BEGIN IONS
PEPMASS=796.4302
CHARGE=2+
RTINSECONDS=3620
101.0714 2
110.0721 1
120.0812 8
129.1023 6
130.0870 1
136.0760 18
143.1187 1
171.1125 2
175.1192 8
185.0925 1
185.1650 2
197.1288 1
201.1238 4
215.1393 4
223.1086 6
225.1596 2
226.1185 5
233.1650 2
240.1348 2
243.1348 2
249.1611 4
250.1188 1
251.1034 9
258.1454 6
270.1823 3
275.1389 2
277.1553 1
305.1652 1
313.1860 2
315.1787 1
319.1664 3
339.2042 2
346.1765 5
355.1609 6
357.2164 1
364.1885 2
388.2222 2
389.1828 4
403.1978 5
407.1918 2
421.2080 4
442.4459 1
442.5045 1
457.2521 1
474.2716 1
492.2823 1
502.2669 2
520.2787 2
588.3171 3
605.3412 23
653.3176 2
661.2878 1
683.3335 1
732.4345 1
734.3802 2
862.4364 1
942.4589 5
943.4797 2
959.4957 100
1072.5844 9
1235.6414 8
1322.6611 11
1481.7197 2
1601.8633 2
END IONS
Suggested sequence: VGISYLPQEPSVFR, secure
Formula: C74H114N18O21
Monoisotopic mass: 1590.8406 Da
Mass error: +3.3 ppm
Matched intensity: 84%
Bonds covered: 8 of 13
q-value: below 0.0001
Source protein: Putative lipopolysaccharide transport protein B: ATP-binding component of ABC superfamily (lptB, A0A0B7GXN9)
Position in protein: 127-140
Neutral mass: 1590.846 Da
Annotation:
959.50	y8
605.34	y5
136.08	imm. Y
1322.66	y11
251.10	internal-SY
1072.58	y9
1235.64	y10
120.08	imm. F
175.12	y1
355.16	internal-PQE
258.15	internal-GIS
223.11	internal-SY-CO
129.10	a2
942.46	y8-NH3
226.12	internal-PQ
346.18	internal-ISY-H2O
421.21	internal-GISY
249.16	internal-YL-CO
201.12	internal-IS
270.18	b3
588.32	y5-NH3
171.11	internal-GI
364.19	internal-ISY
101.07	imm. Q
502.27	b5-H2O
240.13	internal-GIS-H2O
339.20	b4-H2O
734.38	y6
520.28	b5
653.32	y11-NH3^2+
862.44	y7
492.28	a5
277.16	internal-YL
185.09	internal-PS
357.22	b4
305.17	y2-NH3
143.12	internal-GI-CO

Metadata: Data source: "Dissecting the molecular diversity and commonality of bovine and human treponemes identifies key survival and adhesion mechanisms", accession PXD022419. The sample: material: cell pellet. The peptides come from proteins digested with trypsin. Instrument used: Q Exactive.